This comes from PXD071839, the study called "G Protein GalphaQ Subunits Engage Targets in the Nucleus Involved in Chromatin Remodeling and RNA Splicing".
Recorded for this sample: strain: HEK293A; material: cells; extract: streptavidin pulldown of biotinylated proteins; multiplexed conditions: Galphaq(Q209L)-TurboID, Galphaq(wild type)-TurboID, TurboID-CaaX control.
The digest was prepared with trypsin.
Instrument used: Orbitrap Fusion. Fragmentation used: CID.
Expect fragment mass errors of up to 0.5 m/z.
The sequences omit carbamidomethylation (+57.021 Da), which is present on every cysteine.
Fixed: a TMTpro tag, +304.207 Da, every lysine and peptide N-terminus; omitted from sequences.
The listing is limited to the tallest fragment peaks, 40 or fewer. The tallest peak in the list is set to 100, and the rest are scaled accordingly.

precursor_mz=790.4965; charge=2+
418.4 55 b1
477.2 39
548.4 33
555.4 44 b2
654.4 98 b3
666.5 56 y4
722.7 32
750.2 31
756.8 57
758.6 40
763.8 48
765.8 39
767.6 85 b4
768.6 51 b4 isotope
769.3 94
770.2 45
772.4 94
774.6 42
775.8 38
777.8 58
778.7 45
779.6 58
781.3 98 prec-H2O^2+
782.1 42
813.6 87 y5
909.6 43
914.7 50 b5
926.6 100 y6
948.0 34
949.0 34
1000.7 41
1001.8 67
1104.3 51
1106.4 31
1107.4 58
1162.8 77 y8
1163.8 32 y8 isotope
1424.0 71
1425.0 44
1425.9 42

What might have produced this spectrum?
1) LHVIFGGTK (almost certain)